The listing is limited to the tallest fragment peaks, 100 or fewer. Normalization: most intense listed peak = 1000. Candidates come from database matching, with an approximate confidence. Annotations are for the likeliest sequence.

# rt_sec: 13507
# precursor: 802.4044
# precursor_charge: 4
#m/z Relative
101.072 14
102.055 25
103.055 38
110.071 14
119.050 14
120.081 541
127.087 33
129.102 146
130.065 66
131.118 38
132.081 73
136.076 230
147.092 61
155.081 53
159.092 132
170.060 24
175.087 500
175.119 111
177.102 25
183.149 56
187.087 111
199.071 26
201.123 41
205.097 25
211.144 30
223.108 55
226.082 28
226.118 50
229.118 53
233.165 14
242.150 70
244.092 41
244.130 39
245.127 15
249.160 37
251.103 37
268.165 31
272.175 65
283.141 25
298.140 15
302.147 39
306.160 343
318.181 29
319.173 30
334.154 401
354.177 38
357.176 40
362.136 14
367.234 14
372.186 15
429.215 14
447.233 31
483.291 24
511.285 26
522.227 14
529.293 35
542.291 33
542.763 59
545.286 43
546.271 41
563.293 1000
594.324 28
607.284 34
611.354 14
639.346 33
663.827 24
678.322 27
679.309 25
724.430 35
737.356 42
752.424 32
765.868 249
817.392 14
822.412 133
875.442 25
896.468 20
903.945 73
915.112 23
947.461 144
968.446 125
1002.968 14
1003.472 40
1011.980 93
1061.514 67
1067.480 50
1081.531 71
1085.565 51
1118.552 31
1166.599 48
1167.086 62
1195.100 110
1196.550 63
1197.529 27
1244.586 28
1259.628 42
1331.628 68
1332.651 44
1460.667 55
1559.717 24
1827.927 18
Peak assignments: 175.119 y1; 319.173 y3; 563.293 y5; 678.322 y6; 542.763 y9²⁺; 607.284 y10²⁺; 663.827 y11²⁺; 737.356 y12²⁺; 765.868 y13²⁺; 822.412 y14²⁺; 903.945 y15²⁺; 947.461 y16²⁺; 1011.980 y17²⁺; 1061.514 y18²⁺; 1195.100 y21²⁺; 334.154 b2; 447.233 b3; 875.442 b7; 1085.565 b9; 245.127 y2-NH3; 302.147 y3-NH3; 545.286 y5-H2O; 546.271 y5-NH3; 817.392 y7-NH3; 1067.480 y9-NH3; 1002.968 y17-H2O²⁺; 1003.472 y17-NH3²⁺; 429.215 b7-H2O²⁺; 306.160 a2; 127.087 int. GP-CO; 155.081 int. GP; 177.102 int. GF-CO; 183.149 int. PI-CO; 201.123 int. VE-CO; 205.097 int. GF; 211.144 int. PI; 223.108 int. SY-CO; 229.118 int. VE; 242.150 int. IQ; 244.092 int. QD; 244.130 int. DK; 251.103 int. SY; 268.165 int. GPI; 318.181 int. IGF; 357.176 int. IQD; 367.234 int. GPIV; 372.186 int. QDK; 522.227 int. SYRD; 101.072 imm. Q; 102.055 imm. E; 120.081 imm. F; 136.076 imm. Y; 159.092 imm. W
Proposed sequence: FWIQDKGPIVESYIGFIESYRDPFGSR
Est. probability: 99%
Calculated mass: 3205.5873 Da
Precursor mass error: +0.4 ppm
Bonds covered: 18 of 26
Observed mass: 3205.588 Da
Order taken from the database: F1-W2, Q4-K6, P8-I9, S19-R21, P23-F24, G25-S26

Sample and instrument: The sample was sourced from Homo sapiens. Recorded for this sample: strain: ZR-75-1; material: cultured breast cancer cells; health: breast carcinoma cell line; method: label-free LC-MS/MS, Q Exactive. Protease: trypsin. Fragmentation used: HCD.